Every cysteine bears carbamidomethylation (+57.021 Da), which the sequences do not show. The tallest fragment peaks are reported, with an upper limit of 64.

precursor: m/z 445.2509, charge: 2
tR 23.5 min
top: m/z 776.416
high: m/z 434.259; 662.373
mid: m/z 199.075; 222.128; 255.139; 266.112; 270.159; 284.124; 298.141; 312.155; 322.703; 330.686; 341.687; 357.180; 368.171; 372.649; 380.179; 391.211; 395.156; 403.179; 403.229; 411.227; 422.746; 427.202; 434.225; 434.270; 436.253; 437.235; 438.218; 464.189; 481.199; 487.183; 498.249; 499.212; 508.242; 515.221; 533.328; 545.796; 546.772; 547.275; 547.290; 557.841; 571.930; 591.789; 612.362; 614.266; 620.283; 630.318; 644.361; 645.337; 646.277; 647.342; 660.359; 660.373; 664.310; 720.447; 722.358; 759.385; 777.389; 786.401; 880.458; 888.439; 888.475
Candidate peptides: {"LNEVSSIK": "strong, 90%"}
Molecular formula: C38H68N10O14 | Theoretical neutral mass: 888.4916 Da | Mass error: -4.9 ppm | Matched intensity: 36% | Cleavages seen: 5 of 7 | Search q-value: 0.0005 | Precursor neutral mass: 888.487 Da | Residues whose order the peaks leave open: I7-K8
Assigned peaks:
434.259	y(4)+
533.328	y(5)+ +V
662.373	y(6)+ +E
776.416	y(7)+ +N
357.180	b(3)+ +LNE
630.318	b(6)+ +VSS
644.361	y(6)-H2O+
645.337	y(6)-NH3+
759.385	y(7)-NH3+
436.253	p-H2O++

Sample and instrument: The origin of the sample is Chryseobacterium nematophagum. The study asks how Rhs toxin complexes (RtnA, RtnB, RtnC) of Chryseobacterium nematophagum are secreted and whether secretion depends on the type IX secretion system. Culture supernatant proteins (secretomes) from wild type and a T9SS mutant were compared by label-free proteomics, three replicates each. Peptides were produced with trypsin as the protease. The peptides were measured on timsTOF HT.